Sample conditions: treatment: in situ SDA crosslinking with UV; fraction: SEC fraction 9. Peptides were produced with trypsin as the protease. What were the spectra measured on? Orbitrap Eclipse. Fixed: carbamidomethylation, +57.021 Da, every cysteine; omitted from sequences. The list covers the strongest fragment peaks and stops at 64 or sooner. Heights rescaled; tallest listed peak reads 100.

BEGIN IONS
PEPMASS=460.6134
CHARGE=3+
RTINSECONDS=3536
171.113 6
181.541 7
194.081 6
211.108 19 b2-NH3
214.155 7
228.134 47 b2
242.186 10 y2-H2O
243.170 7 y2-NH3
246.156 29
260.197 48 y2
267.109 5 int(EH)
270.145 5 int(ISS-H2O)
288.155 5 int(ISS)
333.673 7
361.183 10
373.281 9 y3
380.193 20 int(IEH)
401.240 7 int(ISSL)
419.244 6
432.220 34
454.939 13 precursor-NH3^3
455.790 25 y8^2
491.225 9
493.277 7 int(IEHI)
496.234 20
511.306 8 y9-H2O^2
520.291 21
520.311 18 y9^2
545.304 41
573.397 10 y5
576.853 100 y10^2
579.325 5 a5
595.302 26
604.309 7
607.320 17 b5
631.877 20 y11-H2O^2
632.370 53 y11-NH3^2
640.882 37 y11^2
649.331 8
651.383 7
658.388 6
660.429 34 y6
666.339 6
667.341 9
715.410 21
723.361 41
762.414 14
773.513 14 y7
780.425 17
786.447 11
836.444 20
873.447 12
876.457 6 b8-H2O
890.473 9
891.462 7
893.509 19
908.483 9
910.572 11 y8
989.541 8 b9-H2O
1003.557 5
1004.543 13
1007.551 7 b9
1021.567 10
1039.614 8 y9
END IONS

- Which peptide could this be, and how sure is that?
    VQIEHISSLIKL: 99%